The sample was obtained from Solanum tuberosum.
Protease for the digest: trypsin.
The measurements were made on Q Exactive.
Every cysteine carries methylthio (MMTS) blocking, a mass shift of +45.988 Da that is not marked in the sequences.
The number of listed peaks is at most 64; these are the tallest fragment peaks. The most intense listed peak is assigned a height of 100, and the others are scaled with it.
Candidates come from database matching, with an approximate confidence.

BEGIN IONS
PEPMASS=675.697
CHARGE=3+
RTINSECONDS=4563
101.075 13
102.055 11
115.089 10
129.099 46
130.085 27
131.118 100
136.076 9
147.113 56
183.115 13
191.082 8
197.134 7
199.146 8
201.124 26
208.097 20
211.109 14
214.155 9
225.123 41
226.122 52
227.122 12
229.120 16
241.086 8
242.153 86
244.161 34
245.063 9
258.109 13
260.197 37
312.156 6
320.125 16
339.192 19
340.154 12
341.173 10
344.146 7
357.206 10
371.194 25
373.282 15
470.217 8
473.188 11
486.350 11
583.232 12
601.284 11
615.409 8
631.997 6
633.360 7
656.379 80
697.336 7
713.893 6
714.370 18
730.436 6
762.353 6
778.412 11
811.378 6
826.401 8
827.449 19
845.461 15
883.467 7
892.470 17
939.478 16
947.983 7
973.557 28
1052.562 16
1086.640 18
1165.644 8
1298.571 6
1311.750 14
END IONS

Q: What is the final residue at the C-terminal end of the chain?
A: Lysine, written K.

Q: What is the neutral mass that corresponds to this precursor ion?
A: From (m/z − 1.00728) × 3 we get 2024.069 Da.

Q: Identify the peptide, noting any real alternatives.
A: LQEVEDPQIKDDEILIK - 0.99

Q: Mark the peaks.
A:
b2 242.153
y11^2+ 656.379
y1 147.113
b2-NH3 225.123
y2 260.197
y8 973.557
y1-NH3 130.085
internal EV-CO 201.124
b3 371.194
y7-H2O 827.449
y9 1086.640
y15^2+ 892.470
internal EV 229.120
y3 373.282
y7 845.461
y11 1311.750
internal EV-H2O 211.109
internal QE 258.109
y13^2+ 778.412
internal EVED 473.188
imm. E 102.055
y6-NH3^2+ 357.206
a2 214.155
y5 615.409
internal VED 344.146
y16-NH3^2+ 947.983
y15-H2O^2+ 883.467
b7 811.378
y12^2+ 713.893
y6 730.436